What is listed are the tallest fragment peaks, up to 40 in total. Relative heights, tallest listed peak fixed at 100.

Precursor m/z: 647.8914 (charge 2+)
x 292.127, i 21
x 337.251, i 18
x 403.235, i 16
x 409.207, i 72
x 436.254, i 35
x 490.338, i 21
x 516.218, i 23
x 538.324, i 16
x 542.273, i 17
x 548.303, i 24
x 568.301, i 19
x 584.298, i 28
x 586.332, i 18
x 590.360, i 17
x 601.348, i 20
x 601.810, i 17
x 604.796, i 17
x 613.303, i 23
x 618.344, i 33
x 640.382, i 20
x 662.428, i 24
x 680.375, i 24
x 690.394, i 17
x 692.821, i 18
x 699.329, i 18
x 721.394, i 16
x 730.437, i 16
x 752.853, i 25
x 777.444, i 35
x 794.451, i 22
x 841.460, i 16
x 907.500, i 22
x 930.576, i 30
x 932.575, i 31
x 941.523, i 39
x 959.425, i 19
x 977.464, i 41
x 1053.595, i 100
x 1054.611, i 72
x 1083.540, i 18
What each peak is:
  403.235 int. LAFA
  436.254 y4
  662.428 y6
  777.444 y7
  930.576 b8
  1053.595 y9
Top hit: KILYDILAFAK - 99%
Mods: none
Elemental formula: C64H103N13O15
Calculated mass: 1293.7697 Da
Protein's organism: Mus musculus
Order not fixed by the main ion series: K1-I2, L3-Y4, F9-K11

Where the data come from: The analysed material came from Mus musculus. Sample conditions: material: sperm from caudal epididymis; time: 8 weeks old; multiplexed genotypes: Tmem232 knockout and wild type. Proteins were digested with trypsin. MS used: timsTOF Pro. Peaks come from MaxQuant's processed lists, in which most multiply charged fragments are given as 1+.